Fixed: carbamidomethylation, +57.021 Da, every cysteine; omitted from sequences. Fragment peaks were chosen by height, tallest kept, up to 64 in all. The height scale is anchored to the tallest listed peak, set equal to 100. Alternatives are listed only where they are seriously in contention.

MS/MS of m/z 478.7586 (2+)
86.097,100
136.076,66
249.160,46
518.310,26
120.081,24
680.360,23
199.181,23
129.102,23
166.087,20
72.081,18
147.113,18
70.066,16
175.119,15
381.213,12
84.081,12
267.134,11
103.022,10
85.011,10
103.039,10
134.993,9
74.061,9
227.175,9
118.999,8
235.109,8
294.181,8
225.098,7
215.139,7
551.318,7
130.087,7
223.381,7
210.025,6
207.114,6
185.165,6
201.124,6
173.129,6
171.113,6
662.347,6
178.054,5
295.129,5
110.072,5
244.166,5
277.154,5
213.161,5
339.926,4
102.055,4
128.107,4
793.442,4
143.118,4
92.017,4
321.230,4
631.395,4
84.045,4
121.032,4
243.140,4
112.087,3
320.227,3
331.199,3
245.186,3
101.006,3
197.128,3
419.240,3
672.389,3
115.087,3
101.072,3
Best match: YIEGISFK
Match confidence: 0.99
Molecular formula: C46H69N9O13; Theoretical neutral mass: 955.5015 Da; Mass error: +1.2 ppm; Explained intensity: 56%; Backbone bonds with an ion: 6 of 7; Organism: Saccharomyces cerevisiae; Neutral mass: 955.503 Da; Order not fixed by the main ion series: G4-I5
Peak assignments:
84.045: immonium E-H2O
84.081: immonium K-NH3
86.097: immonium L/I
102.055: immonium E
120.081: immonium F
129.102: y1-H2O
130.087: y1-NH3
136.076: immonium Y
143.118: int GI-CO
147.113: y1
171.113: int GI
173.129: int IS-CO
201.124: int IS
207.114: int SF-CO
235.109: int SF
249.160: a2
277.154: b2
294.181: y2
381.213: y3
551.318: y5
662.347: y6-H2O
680.360: y6
793.442: y7

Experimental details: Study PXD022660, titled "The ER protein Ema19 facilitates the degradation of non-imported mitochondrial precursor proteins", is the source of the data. The study covers Chlamydomonas reinhardtii and Saccharomyces cerevisiae. Recorded for this sample: material: cell lysate; medium: full medium with 2% glucose; extract: GFP-Trap co-immunoprecipitation, on-bead tryptic digest. Protease: trypsin. Instrument: Q Exactive HF. Fragments with a clear isotope pattern were recalculated as singly charged ions.